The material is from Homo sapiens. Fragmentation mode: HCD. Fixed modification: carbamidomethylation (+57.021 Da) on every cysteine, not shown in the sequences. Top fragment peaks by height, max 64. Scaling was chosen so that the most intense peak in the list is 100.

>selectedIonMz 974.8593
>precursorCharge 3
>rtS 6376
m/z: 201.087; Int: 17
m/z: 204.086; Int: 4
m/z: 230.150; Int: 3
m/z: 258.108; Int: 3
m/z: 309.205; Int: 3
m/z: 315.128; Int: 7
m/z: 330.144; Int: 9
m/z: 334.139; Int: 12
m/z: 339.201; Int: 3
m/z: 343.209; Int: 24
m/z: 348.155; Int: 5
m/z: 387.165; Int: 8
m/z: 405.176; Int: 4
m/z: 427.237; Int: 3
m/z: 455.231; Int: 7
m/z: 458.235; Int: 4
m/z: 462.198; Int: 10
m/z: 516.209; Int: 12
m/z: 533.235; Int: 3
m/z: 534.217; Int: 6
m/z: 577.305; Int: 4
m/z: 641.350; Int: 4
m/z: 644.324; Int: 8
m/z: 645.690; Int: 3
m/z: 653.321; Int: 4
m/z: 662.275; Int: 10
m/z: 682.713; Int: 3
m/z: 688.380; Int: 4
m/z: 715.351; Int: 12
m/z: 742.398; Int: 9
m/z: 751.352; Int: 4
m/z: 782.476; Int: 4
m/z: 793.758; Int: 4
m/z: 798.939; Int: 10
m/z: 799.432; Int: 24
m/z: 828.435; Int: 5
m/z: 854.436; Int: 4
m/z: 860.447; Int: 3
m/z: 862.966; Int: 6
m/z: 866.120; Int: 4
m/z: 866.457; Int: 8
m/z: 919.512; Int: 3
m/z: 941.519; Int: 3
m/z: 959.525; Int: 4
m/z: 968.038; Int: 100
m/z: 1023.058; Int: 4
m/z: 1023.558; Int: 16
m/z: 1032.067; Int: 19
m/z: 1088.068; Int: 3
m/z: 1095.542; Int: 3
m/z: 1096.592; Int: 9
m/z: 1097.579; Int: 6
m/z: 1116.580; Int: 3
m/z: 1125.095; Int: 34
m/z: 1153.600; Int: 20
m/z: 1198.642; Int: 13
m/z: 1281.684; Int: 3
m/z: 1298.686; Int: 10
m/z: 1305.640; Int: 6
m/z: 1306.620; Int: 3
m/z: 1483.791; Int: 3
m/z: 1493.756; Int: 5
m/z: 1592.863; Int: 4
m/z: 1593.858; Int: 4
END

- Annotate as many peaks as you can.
  y3 (343.209), y4 (458.235), y6 (715.351), y7 (828.435), y8 (941.519), y10 (1153.600), y10++ (577.305), y11 (1281.684), y11++ (641.350), y13 (1483.791), y13++ (742.398), y14++ (798.939), y15++ (862.966), y16++ (919.512), y17++ (968.038), y18++ (1032.067), y19++ (1096.592), y20++ (1125.095), y21++ (1198.642), y23+++ (866.120), y17-NH3++ (959.525), y18-H2O++ (1023.058), y18-NH3++ (1023.558), y19-NH3++ (1088.068), y20-NH3++ (1116.580), internal EA (201.087), internal TK (230.150), internal EQ (258.108), internal GEQ (315.128), internal EAF-H2O (330.144), internal FGE (334.139), internal QPL (339.201), internal EAF (348.155), internal EAFG (405.176), internal FGEQ (462.198), y23+++ iso1 (866.457)

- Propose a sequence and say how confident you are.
  PTKEAFGEQPLQLTTKPDLLAWDPAR
ID confidence: high, 90%